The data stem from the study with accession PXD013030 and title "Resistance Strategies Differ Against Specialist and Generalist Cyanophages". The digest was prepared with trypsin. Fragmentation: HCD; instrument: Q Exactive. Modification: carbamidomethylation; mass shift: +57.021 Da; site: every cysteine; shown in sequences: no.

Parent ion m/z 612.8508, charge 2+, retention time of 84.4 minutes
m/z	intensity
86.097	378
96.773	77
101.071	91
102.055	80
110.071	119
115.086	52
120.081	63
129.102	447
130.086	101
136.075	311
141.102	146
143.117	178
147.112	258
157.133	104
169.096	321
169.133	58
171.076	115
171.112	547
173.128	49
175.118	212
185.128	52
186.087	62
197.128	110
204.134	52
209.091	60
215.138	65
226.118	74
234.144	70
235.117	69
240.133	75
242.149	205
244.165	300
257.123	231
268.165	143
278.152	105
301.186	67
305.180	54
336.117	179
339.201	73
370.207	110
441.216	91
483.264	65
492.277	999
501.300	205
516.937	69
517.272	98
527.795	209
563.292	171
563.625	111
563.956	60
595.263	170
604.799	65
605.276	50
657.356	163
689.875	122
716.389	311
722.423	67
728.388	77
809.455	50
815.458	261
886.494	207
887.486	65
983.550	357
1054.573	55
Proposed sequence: VAAPAVSQPVASK (99%)
Mods: none
Molecular formula: C54H93N15O17
Share of listed intensity explained: 55%
Assignments:
147.11,y1
234.14,y2
305.18,y3
501.30,y5
716.39,y7
815.46,y8
886.49,y9
983.55,y10
492.28,y10++
527.80,y11++
171.11,b2
242.15,b3
339.20,b4
129.10,y1-H2O
130.09,y1-NH3
143.12,a2
141.10,internal-AP-CO
169.10,internal-AP
169.13,internal-PV-CO
197.13,internal-PV
226.12,internal-QP
240.13,internal-AAP
268.17,internal-PAV
101.07,Q immonium